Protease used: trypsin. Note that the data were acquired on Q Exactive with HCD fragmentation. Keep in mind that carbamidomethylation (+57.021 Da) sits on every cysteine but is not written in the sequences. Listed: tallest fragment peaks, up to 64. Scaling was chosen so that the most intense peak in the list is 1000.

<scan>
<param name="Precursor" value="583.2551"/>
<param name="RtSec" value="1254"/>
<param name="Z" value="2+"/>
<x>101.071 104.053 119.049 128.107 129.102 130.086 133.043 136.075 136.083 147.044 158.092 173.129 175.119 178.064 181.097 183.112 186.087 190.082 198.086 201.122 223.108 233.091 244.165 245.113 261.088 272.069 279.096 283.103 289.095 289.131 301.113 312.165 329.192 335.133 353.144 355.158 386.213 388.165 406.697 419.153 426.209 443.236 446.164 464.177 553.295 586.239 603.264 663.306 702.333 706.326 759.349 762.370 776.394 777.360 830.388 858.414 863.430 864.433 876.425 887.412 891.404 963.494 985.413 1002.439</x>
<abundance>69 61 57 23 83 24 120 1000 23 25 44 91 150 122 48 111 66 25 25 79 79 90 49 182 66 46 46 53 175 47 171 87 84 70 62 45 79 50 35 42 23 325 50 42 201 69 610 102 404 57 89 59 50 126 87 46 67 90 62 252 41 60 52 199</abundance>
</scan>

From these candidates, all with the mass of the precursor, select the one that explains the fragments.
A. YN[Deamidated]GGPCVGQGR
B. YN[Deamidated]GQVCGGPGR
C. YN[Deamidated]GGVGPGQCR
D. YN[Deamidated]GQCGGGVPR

Choice B (YN[Deamidated]GQVCGGPGR). b and y ion matches: 5 for A, 11 for B, 5 for C and 7 for D.

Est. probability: 0.99
Ions assigned:
175.119  y1
329.192  y3
386.213  y4
443.236  y5
603.264  y6
702.333  y7
830.388  y8
887.412  y9
1002.439  y10
279.096  b2
464.177  b4
158.092  y1-17
312.165  y3-17
426.209  y5-17
586.239  y6-17
985.413  y10-17
261.088  b2-18
446.164  b4-18
186.087  int. GQ
301.113  int. N[Deamidated]GQ
388.165  int. QVC
101.071  immonium Q
133.043  immonium C(cam)
136.075  immonium Y